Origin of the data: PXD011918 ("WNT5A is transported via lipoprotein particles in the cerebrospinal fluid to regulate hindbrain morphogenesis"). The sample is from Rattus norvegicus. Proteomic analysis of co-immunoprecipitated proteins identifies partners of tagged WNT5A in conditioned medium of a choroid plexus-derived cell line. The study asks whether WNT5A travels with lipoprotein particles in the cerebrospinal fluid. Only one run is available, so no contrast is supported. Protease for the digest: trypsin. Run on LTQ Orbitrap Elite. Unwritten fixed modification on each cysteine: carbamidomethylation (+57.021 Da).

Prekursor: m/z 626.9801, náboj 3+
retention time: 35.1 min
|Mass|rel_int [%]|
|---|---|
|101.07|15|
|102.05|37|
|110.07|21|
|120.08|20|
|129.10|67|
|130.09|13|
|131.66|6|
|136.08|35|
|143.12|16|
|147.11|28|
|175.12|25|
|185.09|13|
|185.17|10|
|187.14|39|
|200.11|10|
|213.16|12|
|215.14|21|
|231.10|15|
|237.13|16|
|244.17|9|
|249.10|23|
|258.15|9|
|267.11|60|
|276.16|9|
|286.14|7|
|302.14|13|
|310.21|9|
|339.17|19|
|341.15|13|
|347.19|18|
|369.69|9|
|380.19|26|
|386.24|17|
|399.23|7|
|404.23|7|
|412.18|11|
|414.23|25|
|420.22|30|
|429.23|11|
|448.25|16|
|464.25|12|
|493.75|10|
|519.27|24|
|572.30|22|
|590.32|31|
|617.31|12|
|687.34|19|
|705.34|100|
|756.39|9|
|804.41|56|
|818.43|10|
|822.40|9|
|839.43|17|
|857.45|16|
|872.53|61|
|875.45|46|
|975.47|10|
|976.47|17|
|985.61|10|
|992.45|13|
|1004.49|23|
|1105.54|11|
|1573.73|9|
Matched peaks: y7 = 705.34, y1-H2O = 129.10, y8 = 804.41, b8 = 875.45, a2 = 187.14, imm(E) = 102.05, y6 = 590.32, y1 = 147.11, y5 = 519.27, b9 = 1004.49, b5 = 572.30, b2 = 215.14, y7-H2O = 687.34, y3 = 347.19, b3 = 386.24, y4 = 448.25, b8-H2O = 857.45, internal ET = 231.10, y1-NH3 = 130.09, internal TEA = 302.14, y11 = 1105.54, b8-H2O^2 = 429.23, b9-H2O^2 = 493.75, b7-H2O = 756.39, y2-H2O = 258.15, y2 = 276.16, internal AVD = 286.14
Proposed peptides:
  TLK(+43.01)GETTTEAVDAATAEK	probable, 85%
  something unlisted	outside chance, 15%
Modifications: carbamylation on K3; Formula: C77H131N21O33; Monoisotopic mass: 1877.9218 Da; Mass error: -1.8 ppm; Bond coverage: 14 of 17; Taxon: Streptococcus sp.; Observed mass: 1877.918 Da; Stretches of unproven order: T1-L2, G4-E5